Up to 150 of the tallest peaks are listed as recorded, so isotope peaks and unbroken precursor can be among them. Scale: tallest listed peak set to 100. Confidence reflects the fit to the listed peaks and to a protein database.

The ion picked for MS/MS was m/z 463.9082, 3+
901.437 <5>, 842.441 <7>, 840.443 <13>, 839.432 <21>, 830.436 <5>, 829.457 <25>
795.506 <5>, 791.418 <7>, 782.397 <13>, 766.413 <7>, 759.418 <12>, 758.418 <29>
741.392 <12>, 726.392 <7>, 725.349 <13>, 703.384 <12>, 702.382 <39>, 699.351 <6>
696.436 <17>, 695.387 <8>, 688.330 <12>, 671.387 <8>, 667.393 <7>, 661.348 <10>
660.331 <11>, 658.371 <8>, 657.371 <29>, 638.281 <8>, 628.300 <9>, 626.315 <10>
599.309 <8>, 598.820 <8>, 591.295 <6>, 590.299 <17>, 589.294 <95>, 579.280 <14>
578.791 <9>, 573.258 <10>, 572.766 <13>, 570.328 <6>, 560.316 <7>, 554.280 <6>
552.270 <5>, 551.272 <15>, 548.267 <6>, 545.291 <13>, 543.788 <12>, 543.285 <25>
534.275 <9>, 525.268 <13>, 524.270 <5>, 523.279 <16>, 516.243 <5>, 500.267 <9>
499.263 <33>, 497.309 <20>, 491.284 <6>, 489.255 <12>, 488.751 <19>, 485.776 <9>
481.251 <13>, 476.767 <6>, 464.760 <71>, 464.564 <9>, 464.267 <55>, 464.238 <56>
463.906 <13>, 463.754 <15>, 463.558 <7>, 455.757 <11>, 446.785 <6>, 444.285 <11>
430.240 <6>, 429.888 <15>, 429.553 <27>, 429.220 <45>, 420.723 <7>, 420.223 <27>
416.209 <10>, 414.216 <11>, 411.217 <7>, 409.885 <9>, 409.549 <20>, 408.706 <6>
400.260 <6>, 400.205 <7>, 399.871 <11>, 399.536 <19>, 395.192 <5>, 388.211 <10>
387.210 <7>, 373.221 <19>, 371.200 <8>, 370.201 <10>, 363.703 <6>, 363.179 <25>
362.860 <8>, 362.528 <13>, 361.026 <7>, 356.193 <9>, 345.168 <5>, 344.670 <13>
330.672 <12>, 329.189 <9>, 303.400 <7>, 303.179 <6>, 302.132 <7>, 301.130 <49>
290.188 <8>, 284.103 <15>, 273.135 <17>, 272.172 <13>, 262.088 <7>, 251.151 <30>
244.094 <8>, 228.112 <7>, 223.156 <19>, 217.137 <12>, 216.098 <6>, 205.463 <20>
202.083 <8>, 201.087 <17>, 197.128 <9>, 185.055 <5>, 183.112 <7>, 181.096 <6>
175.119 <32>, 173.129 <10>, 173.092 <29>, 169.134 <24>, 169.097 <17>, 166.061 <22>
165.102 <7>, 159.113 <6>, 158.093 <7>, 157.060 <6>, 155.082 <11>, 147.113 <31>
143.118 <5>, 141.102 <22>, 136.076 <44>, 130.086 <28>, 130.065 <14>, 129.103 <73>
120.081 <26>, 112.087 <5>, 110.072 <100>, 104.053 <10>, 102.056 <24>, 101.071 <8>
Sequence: YHIHHISEPTR - 0.99
PTMs: none
Error: +5.6 ppm
Share of listed intensity explained: 32%
Bonds covered: 8 of 10
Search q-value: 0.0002
Precursor neutral mass: 1388.703 Da
Stretches of unproven order: S7-E8, P9-T10
Peak labels: 102.056 imm(E) | 110.072 imm(H) | 112.087 imm(R-NH3) | 136.076 imm(Y) | 158.093 y1-NH3 | 175.119 y1 | 273.135 a2 | 301.130 b2 | 302.132 b2 isotope | 344.670 b5++ | 345.168 b5++ isotope | 356.193 y3-NH3 | 373.221 y3 | 388.211 HIH internal | 409.549 y10+++ | 409.885 y10+++ isotope | 411.217 y7-H2O++ | 414.216 b3 | 420.223 y7++ | 420.723 y7++ isotope | 463.906 precursor+++ | 488.751 y8++ | 489.255 y8++ isotope | 523.279 a4 | 525.268 HIHH internal | 545.291 y9++ | 551.272 b4 | 552.270 b4 isotope | 589.294 y5 | 590.299 y5 isotope | 688.330 b5 | 702.382 y6 | 703.384 y6 isotope | 839.432 y7 | 840.443 y7 isotope

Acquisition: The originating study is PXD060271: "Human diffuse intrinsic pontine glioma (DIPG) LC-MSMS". The sample was prepared from Homo sapiens. Peptides were generated by digestion with trypsin. Instrument = Q Exactive HF; fragmentation = HCD.